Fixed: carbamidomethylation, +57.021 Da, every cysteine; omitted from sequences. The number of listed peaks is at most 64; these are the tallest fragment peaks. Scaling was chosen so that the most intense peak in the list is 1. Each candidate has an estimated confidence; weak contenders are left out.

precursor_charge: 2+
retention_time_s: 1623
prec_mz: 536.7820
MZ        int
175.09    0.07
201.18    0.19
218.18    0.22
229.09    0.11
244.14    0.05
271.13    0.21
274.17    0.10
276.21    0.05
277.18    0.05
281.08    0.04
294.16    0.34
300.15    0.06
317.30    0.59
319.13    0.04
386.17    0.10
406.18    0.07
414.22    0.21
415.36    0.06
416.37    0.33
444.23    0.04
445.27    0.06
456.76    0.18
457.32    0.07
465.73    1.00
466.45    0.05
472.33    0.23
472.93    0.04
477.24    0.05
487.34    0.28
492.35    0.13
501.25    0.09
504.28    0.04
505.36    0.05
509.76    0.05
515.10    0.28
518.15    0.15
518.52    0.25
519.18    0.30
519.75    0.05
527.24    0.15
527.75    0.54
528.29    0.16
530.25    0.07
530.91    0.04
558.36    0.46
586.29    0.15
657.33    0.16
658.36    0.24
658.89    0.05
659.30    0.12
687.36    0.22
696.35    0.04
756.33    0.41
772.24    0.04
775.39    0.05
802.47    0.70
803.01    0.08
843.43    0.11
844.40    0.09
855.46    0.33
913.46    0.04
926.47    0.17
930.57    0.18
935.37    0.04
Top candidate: AAQDEAAVVAK [firm]
PTMs: none | Elemental formula: C45H77N13O17 | Explained intensity: 61% | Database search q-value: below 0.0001 | Protein match: Uncharacterized protein (AB1Y20_010063, A0AB34K7U1) | Organism: Prymnesium parvum | Precursor neutral mass: 1071.549 Da
Peaks accounted for: 218.18 [y2+]; 317.30 [y3+]; 416.37 [y4+]; 487.34 [y5+]; 558.36 [y6+]; 687.36 [y7+]; 802.47 [y8+]; 930.57 [y9+]; 465.73 [y9++]; 501.25 [y10++]; 271.13 [b3+]; 386.17 [b4+]; 515.10 [b5+]; 586.29 [b6+]; 657.33 [b7+]; 756.33 [b8+]; 855.46 [b9+]; 926.47 [b10+]; 201.18 [y2-NH3+]; 300.15 [y3-NH3+]; 913.46 [y9-NH3+]; 527.75 [parent-H2O++]

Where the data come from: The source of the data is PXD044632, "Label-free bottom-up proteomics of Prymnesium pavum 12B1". The sample is from Prymnesium parvum. Recorded for this sample: strain: 12B1; material: lyophilized cell pellet; extract: tryptic peptides (urea/SDS lysate). Protease for the digest: trypsin. MS2 spectra: CID, acquired on Orbitrap Fusion. Fragment m/z values are accurate only to about 0.5.